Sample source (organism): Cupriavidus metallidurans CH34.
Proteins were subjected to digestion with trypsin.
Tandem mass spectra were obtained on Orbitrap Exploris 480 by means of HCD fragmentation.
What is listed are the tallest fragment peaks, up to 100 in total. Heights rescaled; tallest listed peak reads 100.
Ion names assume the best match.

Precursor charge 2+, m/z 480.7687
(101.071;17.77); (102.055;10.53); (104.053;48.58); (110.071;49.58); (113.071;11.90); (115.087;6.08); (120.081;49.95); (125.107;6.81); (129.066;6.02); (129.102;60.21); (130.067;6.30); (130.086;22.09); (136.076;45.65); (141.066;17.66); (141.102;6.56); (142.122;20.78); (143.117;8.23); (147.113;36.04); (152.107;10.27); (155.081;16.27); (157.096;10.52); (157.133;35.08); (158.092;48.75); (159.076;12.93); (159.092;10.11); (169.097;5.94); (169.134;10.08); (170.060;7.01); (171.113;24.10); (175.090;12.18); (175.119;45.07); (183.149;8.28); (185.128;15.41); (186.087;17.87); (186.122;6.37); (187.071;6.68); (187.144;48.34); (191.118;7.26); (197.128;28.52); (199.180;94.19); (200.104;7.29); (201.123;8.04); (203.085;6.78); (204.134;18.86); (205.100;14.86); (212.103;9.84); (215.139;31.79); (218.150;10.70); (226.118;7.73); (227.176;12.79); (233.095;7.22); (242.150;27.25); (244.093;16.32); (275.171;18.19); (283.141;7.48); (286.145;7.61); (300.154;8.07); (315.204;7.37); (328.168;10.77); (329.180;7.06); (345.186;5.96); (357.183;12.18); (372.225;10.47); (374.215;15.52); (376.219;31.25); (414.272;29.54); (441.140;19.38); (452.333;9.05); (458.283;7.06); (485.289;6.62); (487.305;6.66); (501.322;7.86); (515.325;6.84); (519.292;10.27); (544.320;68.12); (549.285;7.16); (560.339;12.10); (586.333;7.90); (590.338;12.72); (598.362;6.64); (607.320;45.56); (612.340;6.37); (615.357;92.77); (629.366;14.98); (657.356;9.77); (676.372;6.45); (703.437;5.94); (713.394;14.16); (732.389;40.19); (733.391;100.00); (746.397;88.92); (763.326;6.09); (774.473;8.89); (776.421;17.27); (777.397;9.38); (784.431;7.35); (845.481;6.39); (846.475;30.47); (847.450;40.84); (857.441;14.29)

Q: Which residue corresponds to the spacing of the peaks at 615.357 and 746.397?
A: A difference of 131.040 is observed; it matches methionine (M), residue mass 131.040.

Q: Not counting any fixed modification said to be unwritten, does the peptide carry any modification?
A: No.

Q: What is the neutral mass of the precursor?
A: 959.523 Da [(m/z − 1.00728) × 2].

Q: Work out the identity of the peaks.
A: 615.357 [y6] | 746.397 [y7] | 544.320 [y5] | 158.092 [y1-NH3] | 104.053 [imm(M)] | 187.144 [a2] | 175.119 [y1] | 847.450 [y8] | 215.139 [b2] | 197.128 [b2-H2O] | 242.150 [internal AGL] | 101.071 [imm(Q)] | 374.215 [y3] | 328.168 [b3-H2O]

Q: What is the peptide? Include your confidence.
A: LTMAGLAQR
Match confidence: secure
Looks chimeric with: IIGDAITGAK (2+, m/z 479.78): 147.113 [y1] | 218.150 [y2] | 227.176 [b2] | 275.171 [y3] | 376.219 [y4] | 560.339 [y6] | 732.389 [y8]